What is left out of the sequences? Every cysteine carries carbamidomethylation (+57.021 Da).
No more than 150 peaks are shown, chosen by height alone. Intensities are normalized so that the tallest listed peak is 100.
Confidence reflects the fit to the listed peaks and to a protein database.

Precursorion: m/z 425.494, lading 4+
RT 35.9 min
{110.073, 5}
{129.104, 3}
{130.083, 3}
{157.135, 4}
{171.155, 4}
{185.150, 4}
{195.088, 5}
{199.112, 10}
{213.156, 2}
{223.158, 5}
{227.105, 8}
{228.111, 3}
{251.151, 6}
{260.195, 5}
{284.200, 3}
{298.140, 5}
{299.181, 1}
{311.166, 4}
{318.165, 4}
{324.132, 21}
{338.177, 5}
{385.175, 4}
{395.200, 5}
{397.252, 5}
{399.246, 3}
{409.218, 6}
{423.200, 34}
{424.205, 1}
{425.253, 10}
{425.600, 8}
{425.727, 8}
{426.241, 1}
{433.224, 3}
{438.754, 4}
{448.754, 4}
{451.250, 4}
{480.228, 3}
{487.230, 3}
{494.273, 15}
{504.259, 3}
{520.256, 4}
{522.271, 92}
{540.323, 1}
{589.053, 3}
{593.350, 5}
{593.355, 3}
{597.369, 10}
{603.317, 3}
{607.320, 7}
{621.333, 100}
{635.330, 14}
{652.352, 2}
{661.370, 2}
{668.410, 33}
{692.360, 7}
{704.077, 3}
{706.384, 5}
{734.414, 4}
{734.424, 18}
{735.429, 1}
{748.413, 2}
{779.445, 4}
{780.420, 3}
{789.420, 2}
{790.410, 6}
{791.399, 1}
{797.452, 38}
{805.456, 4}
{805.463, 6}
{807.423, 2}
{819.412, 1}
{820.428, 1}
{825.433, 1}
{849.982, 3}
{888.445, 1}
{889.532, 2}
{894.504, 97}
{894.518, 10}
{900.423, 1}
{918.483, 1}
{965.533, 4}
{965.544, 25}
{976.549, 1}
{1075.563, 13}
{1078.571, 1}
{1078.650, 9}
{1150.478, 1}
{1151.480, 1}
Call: GHEVVVIAPEASIHIK - 99%
Molecular formula: C77H127N21O22
Calculated mass: 1697.9465 Da
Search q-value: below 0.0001
Observed mass: 1697.947 Da
Interpreted peaks: 110.073 -> immonium H | 129.104 -> y1-H2O | 195.088 -> b2 | 251.151 -> internal IH | 260.195 -> y2 | 298.140 -> internal APE | 311.166 -> b6(2+) | 324.132 -> b3 | 397.252 -> y3 | 409.218 -> internal ASIH | 423.200 -> b4 | 424.205 -> b4 13C | 438.754 -> y8-H2O(2+) | 494.273 -> a5 | 504.259 -> b5-H2O | 522.271 -> b5 | 597.369 -> y5 | 603.317 -> b6-H2O | 621.333 -> b6 | 668.410 -> y6 | 734.424 -> b7 | 735.429 -> b7 13C | 779.445 -> y7-H2O | 780.420 -> y7-NH3 | 797.452 -> y7 | 805.456 -> b8 | 849.982 -> parent(2+) | 894.504 -> y8 | 965.544 -> y9

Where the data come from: Enzyme: trypsin.